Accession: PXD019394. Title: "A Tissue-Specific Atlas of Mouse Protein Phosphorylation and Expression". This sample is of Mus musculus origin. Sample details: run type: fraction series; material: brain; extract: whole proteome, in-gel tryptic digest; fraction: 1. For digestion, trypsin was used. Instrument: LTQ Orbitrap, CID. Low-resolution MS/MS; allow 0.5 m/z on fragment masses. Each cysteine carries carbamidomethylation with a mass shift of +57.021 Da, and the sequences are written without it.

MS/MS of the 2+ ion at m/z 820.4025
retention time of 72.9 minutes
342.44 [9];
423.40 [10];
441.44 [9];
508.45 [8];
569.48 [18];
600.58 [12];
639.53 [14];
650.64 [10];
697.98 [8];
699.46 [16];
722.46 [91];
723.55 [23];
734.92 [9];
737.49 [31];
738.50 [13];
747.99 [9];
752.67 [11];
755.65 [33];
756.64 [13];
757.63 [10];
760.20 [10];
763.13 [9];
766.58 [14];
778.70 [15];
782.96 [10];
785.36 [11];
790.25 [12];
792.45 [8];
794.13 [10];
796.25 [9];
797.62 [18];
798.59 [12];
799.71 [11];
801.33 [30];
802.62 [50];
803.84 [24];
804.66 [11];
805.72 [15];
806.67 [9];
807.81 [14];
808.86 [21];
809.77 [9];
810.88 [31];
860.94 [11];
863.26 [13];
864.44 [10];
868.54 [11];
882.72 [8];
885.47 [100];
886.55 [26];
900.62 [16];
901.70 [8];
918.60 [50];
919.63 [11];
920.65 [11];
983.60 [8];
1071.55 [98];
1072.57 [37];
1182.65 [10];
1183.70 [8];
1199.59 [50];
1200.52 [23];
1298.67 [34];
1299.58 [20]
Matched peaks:
y6	722.46
y7	885.47
y8	1071.55
y9	1199.59
y9^2	600.58
y10	1298.67
y11^2	699.46
b4	441.44
b5	569.48
b7	918.60
b8^2	508.45
y9-17	1182.65
b4-18	423.40
b6-18	737.49
b7-18	900.62
b6 or y12^2	755.65
y6 isotope	723.55
y7 isotope	886.55
b7-18 isotope	901.70
b7 isotope	919.63
y8 isotope	1072.57
y9-17 isotope	1183.70
y9 isotope	1200.52
y10 isotope	1299.58
Proposed sequence: ELVVQWYPFSEDK - 99%
PTMs: none | Formula: C78H110N16O23 | Error: -1.5 ppm | Backbone bonds with an ion: 7 of 12 | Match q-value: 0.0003